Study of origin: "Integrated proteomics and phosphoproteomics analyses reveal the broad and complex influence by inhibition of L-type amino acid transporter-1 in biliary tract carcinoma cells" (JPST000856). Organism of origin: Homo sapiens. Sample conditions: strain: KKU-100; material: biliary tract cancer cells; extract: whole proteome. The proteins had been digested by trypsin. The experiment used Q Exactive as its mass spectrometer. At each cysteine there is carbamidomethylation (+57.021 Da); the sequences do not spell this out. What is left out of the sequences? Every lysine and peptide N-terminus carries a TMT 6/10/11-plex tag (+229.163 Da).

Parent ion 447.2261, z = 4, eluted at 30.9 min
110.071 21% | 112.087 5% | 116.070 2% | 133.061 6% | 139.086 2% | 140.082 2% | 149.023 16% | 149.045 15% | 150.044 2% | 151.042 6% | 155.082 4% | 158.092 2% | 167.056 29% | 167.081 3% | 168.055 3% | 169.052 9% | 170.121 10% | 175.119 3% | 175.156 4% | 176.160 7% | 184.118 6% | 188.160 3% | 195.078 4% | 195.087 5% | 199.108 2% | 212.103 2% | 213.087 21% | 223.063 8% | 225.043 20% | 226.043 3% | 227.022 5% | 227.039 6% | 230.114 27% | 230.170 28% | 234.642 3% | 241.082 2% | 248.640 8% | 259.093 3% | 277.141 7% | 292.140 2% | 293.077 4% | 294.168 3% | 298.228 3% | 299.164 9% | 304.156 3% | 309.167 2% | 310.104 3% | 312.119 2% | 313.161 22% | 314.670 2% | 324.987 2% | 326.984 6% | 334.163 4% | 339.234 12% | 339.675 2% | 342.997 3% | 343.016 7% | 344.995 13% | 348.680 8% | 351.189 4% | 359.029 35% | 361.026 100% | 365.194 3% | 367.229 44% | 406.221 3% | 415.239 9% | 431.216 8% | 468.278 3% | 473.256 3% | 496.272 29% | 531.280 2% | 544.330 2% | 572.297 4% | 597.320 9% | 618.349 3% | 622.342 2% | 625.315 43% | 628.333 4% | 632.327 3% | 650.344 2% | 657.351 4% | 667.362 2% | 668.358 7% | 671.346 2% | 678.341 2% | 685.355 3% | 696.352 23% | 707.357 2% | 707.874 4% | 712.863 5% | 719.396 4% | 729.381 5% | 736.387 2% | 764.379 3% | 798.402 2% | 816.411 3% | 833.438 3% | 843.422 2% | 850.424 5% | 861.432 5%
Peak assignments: y1+ 133.06, y2+ 230.11, b1+ 367.23, b1++ 184.12, b2+ 496.27, b2++ 248.64, b3+ 625.32, b3++ 313.16, b4+ 696.35, b4++ 348.68, b6+ 850.42, b8++ 572.30, b10++ 671.35, y2-H2O+ 212.10, y2-NH3+ 213.09, b3-H2O++ 304.16, b4-H2O+ 678.34, b4-H2O++ 339.68, b11-H2O++ 712.86, a1+ 339.23, a2+ 468.28, a3+ 597.32, a4+ 668.36, internal PGH 292.14, internal GHR 351.19, immonium H 110.07, immonium R-NH3 112.09, cleaved tag 230.17
Peptide candidates:
- HEEAPGHRPTTNPN, 99%
Formula: C72[13C]4H117N24[15N]O25; Precursor error: -0.2 ppm; Matched intensity: 42%; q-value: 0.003; Source protein: Cysteine and glycine-rich protein 1 (CSRP1, P21291); Residues: 92-105; Neutral mass: 1784.875 Da; Order taken from the database: P5-G6, H7-R8, P9-T10, T11-N12